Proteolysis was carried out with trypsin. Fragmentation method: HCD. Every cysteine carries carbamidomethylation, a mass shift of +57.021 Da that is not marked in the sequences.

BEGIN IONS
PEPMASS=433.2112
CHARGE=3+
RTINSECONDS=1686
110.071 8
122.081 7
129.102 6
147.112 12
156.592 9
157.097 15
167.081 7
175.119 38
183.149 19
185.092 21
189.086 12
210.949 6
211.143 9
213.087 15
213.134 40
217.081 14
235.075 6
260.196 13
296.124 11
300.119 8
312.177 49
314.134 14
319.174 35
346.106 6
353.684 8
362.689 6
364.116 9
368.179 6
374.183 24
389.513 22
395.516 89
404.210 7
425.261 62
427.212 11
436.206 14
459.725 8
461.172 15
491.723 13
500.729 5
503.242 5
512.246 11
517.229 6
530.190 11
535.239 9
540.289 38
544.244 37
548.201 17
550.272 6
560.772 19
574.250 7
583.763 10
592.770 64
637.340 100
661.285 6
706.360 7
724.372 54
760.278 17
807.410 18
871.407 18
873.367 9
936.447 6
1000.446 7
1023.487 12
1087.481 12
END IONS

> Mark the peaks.
y_1 +R 175.119; y_2 +H 312.177; y_2(2+) 156.592; y_3 +L 425.261; y_3(2+) 213.134; y_4 +D 540.289; y_5 +P 637.340; y_5(2+) 319.174; y_6 +S 724.372; y_6(2+) 362.689; y_7 +M[Oxidation] 871.407; y_7(2+) 436.206; y_8 +E 1000.446; y_8(2+) 500.729; y_9 +S 1087.481; y_9(2+) 544.244; y_10(2+) +P 592.770; y_10(3+) 395.516; b_2 +LP 211.143; b_5 +SEM[Oxidation] 574.250; b_6 +S 661.285; b_8 +PD 873.367; y_6-18 706.360; y_6-18(2+) 353.684; y_7-64 807.410; y_7-64(2+) 404.210; y_8-64 936.447; y_8-18(2+) 491.723; y_9-64 1023.487; y_9-64(2+) 512.246; y_9-18(2+) 535.239; y_10-64(2+) 560.772; y_10-18(2+) 583.763; a_2 183.149; int. PS-28 157.097; int. PS-18 167.081; int. PS 185.092; int. SE-28 189.086; int. PD 213.087; int. SE 217.081; int. M[Oxidation]S 235.075; int. PSE-18 296.124; int. SPD 300.119; int. PSE 314.134; int. SEM[Oxidation]-18 346.106; int. SEM[Oxidation] 364.116; int. PSEM[Oxidation] 461.172; int. PSEM[Oxidation]S 548.201; imm H 110.071

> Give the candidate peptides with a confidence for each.
LPSEM[Oxidation]SPDLHR (near certain)